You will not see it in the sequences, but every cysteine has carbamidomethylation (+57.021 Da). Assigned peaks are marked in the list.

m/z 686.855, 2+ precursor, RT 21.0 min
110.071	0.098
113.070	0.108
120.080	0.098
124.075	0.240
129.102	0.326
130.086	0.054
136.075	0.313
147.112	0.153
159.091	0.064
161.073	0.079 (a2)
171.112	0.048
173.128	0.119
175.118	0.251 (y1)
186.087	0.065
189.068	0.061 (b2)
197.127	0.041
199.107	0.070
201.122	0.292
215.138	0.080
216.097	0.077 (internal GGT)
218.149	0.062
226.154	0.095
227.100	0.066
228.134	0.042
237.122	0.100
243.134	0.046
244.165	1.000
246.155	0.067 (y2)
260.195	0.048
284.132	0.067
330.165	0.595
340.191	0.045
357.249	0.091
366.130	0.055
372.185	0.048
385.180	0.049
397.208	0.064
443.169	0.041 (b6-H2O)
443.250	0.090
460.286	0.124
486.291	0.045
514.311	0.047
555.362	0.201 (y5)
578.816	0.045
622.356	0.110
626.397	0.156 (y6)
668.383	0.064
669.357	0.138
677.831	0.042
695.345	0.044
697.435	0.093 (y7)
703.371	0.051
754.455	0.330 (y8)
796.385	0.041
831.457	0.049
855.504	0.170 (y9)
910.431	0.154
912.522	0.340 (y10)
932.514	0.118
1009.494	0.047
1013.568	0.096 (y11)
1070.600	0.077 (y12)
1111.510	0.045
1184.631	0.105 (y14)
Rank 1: GMGGGTGTGAAPVIAR
How sure: 99%
Monoisotopic mass: 1371.6929 Da
Explained intensity: 27%
Backbone bonds with an ion: 11 of 15
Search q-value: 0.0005
Precursor neutral mass: 1371.695 Da
Stretches of unproven order: G1-M2, P12-I14

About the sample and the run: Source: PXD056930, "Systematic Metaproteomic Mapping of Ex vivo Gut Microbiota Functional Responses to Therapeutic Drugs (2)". Sample details: organism: human gut metagenome; material: feces (ex vivo cultured gut microbiota). Peptides were generated by digestion with trypsin. MS2 spectra: HCD, acquired on Orbitrap Exploris 480.